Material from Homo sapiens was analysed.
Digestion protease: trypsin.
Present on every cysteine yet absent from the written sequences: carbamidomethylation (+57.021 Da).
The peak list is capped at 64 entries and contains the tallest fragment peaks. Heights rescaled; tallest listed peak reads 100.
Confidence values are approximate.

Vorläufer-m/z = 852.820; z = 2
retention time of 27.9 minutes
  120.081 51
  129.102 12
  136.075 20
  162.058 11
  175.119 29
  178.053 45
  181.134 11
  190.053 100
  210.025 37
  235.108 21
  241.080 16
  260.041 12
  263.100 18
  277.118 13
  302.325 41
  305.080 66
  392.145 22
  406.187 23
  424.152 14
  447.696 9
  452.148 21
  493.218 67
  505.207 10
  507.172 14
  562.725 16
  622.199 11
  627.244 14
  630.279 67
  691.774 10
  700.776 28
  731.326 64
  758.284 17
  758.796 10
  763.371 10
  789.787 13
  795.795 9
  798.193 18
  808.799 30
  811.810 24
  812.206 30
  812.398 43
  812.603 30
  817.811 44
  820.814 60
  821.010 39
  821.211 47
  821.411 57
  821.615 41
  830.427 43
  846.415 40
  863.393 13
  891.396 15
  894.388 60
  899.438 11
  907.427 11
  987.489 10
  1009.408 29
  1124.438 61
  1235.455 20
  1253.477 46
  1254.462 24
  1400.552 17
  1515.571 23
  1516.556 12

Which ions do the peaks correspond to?
190.05 -> b1 | 630.28 -> y5 | 493.22 -> y4 | 305.08 -> b2 | 731.33 -> y6 | 1124.44 -> y9 | 820.81 -> precursor-64(2+) | 894.39 -> y7 | 120.08 -> immonium F | 1253.48 -> y10 | 175.12 -> y1 | 1009.41 -> y8 | 700.78 -> y11(2+) | 406.19 -> y3 | 1515.57 -> y12 | 392.15 -> int. DFE | 235.11 -> int. DF-28 | 452.15 -> b3 | 136.08 -> immonium Y | 1235.46 -> y10-18 | 263.10 -> int. DF | 758.28 -> y12(2+) | 1400.55 -> y11 | 241.08 -> b2-64 | 562.73 -> y9(2+) | 627.24 -> y10(2+) | 424.15 -> a3 | 507.17 -> int. DFED | 277.12 -> int. FE | 162.06 -> a1 | 505.21 -> y8(2+) | 691.77 -> y11-18(2+) | 447.70 -> y7(2+)

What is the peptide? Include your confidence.
1) [Acetyl]-M[Oxidation]DFEDDYTHSACR	0.99

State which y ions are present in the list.
y1, y3, y4, y5, y6, y7, y8, y9, y10, y11 and y12.